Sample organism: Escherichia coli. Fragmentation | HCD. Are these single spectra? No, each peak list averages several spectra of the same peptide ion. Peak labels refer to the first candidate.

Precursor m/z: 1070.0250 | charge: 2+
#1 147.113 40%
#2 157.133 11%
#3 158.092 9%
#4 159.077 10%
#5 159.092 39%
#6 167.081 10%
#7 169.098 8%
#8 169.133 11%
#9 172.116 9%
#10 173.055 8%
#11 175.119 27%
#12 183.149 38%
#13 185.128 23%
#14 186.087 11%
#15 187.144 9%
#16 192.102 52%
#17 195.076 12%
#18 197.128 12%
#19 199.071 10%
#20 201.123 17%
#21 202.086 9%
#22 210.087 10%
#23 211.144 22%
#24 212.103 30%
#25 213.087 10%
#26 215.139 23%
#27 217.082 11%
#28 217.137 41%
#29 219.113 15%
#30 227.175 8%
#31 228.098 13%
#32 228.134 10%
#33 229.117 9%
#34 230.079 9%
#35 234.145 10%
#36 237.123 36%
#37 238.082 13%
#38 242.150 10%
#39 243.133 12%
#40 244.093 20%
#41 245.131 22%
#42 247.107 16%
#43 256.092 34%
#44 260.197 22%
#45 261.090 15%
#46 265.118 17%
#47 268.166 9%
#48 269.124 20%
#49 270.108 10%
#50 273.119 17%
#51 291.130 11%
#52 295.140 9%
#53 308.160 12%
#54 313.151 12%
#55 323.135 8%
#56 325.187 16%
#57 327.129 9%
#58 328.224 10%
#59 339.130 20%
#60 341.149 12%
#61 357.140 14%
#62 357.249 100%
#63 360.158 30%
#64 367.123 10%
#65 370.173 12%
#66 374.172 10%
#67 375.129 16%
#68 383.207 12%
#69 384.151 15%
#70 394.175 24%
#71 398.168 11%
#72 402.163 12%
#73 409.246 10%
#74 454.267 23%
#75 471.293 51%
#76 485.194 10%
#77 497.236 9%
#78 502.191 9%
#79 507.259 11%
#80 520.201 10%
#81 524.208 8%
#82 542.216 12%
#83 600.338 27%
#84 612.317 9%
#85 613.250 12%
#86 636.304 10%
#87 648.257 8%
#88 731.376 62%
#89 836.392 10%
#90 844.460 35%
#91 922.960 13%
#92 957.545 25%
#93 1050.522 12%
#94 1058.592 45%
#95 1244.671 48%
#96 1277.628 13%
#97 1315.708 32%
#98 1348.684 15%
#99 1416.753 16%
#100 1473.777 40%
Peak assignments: 147.113 (y(1)); 159.092 (immonium W); 237.123 (a(2)); 247.107 (b(2)-H2O); 260.197 (y(2)); 265.118 (b(2)); 323.135 (internal ENP-H2O); 325.187 (internal NPL); 328.224 (internal TLI); 341.149 (internal ENP); 357.249 (y(3)); 374.172 (internal IME); 375.129 (internal MEN); 402.163 (internal N[+0.9840]GTQ); 454.267 (y(4)-NH3); 471.293 (y(4)); 520.201 (b(5)-H2O); 600.338 (y(5)); 648.257 (b(6)-H2O); 731.376 (y(6)); 844.460 (y(7)); 957.545 (y(8)); 1058.592 (y(9)); 1244.671 (y(10)); 1315.708 (y(11)); 1416.753 (y(12)); 1473.777 (y(13))
Peptide: YTN[+0.9840]GTQGTAWTLIMENPLK
Certainty: 99%
Calculated monoisotopic mass: 2138.0354 Da
Matched intensity: 42%
Bonds covered: 14 of 18